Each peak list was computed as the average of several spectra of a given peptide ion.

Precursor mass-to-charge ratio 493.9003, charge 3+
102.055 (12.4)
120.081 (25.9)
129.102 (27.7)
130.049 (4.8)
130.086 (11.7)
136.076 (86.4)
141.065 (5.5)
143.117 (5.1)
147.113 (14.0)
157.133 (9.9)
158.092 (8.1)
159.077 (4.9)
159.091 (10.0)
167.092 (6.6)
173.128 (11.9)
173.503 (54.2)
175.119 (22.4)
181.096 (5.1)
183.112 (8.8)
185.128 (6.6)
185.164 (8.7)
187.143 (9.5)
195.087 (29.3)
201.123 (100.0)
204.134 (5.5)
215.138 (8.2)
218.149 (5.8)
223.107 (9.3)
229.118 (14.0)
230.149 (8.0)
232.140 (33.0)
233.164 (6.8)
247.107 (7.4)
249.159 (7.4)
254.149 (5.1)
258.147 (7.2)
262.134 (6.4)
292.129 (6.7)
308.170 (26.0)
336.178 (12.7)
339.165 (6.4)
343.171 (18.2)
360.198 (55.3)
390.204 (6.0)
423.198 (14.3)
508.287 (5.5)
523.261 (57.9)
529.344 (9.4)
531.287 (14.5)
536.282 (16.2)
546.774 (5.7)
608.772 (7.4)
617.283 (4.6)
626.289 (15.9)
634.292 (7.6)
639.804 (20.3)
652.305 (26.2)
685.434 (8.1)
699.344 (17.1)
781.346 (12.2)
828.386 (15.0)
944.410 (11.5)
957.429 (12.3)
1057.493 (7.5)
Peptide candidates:
1. DLGHLYEEYQGR (confident)
Mods: none
Molecular formula: C65H94N18O22
Calculated mass: 1478.6790 Da
Source protein: Keratin, type II cytoskeletal 80 (KRT80, Q6KB66)
Position in protein: 127-138
Species: Homo sapiens
Order not shown by the fragments: D1-L2, G3-H4
Identified fragments:
102.06  E immonium
136.08  Y immonium
158.09  y1-NH3
167.09  int GH-CO
175.12  y1
195.09  int GH
201.12  a2
229.12  b2
232.14  y2
258.15  a3
262.13  y4++
292.13  int YQ
308.17  int LGH
343.17  y3-NH3
360.20  y3
423.20  b4
508.29  a5
523.26  y4
536.28  b5
617.28  y10-H2O++
626.29  y10++
634.29  y5-H2O
652.31  y5
699.34  b6
781.35  y6
828.39  b7
944.41  y7
957.43  b8
1057.49  y8

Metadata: Source organism: Homo sapiens. Peptides were fragmented with HCD.